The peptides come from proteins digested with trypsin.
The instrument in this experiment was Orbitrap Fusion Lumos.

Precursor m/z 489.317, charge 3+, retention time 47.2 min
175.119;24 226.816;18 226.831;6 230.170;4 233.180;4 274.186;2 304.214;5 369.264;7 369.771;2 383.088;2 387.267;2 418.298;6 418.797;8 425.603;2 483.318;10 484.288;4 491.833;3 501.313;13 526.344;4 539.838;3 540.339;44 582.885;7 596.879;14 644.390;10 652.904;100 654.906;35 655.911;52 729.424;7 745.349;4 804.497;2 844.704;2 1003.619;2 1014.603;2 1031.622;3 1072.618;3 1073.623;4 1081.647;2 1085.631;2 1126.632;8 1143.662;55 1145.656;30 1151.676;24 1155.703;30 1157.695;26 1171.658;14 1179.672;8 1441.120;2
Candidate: [TMTpro]-K[TMTpro]VENIVR
Conf.: 99%
Chemical formula: C53[13C]14H118N14[15N]4O17
Calculated mass: 1464.9273 Da
Intensity explained: 22%
Backbone bonds with an ion: 6 of 6
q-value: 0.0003
Fragment matches: y1 = 175.12, y2 = 274.19, b1(2+) = 369.26, y3 = 387.27, b2(2+) = 418.80, b3(2+) = 483.32, y4-NH3 = 484.29, y4 = 501.31, b4(2+) = 540.34, b5(2+) = 596.88, y6 = 729.42